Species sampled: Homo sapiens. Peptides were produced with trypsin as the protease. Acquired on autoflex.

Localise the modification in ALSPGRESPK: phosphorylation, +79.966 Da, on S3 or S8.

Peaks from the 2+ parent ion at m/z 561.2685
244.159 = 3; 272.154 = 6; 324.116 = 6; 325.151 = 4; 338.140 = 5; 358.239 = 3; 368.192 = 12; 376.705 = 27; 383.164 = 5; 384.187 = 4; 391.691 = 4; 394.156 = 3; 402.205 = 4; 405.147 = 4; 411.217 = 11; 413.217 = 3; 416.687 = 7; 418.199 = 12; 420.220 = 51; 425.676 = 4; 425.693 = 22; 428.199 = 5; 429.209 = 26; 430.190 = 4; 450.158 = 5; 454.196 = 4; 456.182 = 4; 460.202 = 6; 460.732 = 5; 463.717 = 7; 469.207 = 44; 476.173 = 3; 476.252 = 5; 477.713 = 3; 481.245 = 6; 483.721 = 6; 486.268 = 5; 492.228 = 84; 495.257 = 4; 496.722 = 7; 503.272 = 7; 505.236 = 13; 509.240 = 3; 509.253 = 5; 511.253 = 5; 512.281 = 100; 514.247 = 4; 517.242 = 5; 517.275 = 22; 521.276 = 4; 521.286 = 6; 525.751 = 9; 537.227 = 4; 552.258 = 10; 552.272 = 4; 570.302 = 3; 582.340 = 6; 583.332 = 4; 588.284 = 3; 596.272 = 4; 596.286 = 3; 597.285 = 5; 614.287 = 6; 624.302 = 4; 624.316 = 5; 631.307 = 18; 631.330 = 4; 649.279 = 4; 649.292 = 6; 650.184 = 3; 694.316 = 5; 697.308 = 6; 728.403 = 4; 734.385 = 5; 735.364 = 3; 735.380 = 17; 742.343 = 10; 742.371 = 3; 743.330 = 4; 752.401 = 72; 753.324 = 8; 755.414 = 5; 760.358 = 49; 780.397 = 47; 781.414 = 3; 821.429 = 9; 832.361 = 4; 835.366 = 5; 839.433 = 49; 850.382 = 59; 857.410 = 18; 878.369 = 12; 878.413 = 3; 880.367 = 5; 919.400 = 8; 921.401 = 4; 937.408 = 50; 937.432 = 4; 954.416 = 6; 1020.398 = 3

Result: site S8, ALSPGRES(+79.97)PK. Ion(s) y7^2 at 425.693, y6 at 753.324 and y7 at 850.382: match for S8, no match for S3.

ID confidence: 0.99
Peak identities:
ion	m/z
y6	753.324
y7	850.382
y7^2	425.693
y8	937.408
y8^2	469.207
y9^2	525.751
b6	582.340
b8	878.369
y7-98	752.401
y7-18	832.361
y7-98^2	376.705
y7-18^2	416.687
y8-98	839.433
y8-18	919.400
y8-98^2	420.220
y8-18^2	460.202
y9-17^2	517.242
b8-98	780.397
precursor-98^2	512.281